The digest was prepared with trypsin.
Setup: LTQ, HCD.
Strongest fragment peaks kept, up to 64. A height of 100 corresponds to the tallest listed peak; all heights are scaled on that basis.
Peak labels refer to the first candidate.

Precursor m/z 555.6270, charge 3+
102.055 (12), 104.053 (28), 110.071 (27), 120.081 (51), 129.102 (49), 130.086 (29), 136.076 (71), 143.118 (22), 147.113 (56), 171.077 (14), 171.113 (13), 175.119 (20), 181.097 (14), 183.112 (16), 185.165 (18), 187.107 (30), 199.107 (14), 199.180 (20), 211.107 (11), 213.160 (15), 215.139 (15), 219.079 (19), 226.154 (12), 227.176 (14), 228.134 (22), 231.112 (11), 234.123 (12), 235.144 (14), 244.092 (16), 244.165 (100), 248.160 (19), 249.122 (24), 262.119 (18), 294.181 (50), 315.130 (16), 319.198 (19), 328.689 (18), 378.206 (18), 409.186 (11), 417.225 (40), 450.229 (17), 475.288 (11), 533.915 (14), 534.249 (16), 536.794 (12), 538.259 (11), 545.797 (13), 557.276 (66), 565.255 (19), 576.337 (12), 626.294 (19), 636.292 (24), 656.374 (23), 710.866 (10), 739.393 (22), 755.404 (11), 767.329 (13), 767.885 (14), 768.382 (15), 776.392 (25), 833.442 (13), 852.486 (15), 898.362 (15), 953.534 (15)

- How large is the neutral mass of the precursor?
  The expression (m/z − 1.00728) × 3 evaluates to 1663.859 Da.

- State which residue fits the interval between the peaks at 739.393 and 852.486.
  The difference is 113.093, which corresponds to leucine or isoleucine (L/I), residue mass 113.084.

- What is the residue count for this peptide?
  Its length is 15 residues.

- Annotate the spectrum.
  147.11 = y(1), 248.16 = y(2), 319.20 = y(3), 475.29 = y(5), 576.34 = y(6), 739.39 = y(7), 852.49 = y(8), 953.53 = y(9), 545.80 = y(10) 2+, 776.39 = y(14) 2+, 228.13 = b(2), 129.10 = y(1)-H2O, 130.09 = y(1)-NH3, 536.79 = y(10)-H2O 2+, 710.87 = y(13)-NH3 2+, 767.89 = y(14)-NH3 2+, 211.11 = b(2)-NH3, 557.28 = b(5)-H2O, 315.13 = int. NEA, 102.06 = Imm-E, 110.07 = Imm-H, 120.08 = Imm-F, 136.08 = Imm-Y, 768.38 = y(14)-NH3 2+ isotope

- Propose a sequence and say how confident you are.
  1) INEAFHTLYTGVATK, 0.99

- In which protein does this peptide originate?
  3-hydroxyacyl-CoA dehydrogenase family protein (At3g15290, Q9LDF5), residues 198 to 212; it is shared, with other genes numbering 2.